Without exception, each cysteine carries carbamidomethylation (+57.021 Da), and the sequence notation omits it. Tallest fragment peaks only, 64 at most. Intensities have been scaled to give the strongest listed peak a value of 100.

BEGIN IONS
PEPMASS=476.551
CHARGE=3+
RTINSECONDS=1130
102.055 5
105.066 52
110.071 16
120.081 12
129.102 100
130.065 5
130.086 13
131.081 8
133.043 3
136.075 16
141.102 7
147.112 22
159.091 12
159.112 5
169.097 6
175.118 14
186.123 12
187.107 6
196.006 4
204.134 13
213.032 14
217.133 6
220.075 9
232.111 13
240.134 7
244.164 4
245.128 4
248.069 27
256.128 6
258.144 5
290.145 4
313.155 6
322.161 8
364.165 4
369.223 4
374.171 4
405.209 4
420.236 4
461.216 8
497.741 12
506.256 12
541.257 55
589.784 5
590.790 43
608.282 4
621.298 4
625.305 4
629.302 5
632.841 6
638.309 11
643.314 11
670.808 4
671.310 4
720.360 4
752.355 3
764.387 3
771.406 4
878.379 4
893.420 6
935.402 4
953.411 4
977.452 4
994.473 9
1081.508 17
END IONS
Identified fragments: [(147.112, "y_1 +K"), (204.134, "y_2 +G"), (364.165, "y_3 +C"), (461.216, "y_4 +P"), (608.282, "y_5 +F"), (764.387, "y_6 +R"), (893.420, "y_7 +E"), (994.473, "y_8 +T"), (497.741, "y_8++"), (1081.508, "y_9 +S"), (541.257, "y_9++"), (590.790, "y_10++ +V"), (670.808, "y_11++ +C"), (248.069, "b_2 +SC"), (129.102, "y_1-H2O"), (130.086, "y_1-NH3"), (187.107, "y_2-NH3"), (977.452, "y_8-NH3"), (220.075, "a_2"), (102.055, "immonium E"), (120.081, "immonium F"), (133.043, "immonium C(cam)"), (671.310, "y_11++ 13C")]
Assignment: SCVSTERFPCGK (99%)
Bonds covered: 11 of 11; Stretches of unproven order: none
Likely interfering peptide: GKWEKPFEMKHTTER/4 at m/z 476.74, with y_1 175.118, b_2 186.123, y_3 405.209, y_4 506.256, y_5 643.314, y_6 771.406

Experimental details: Protease used: trypsin. Instrument for these spectra: Q Exactive HF-X.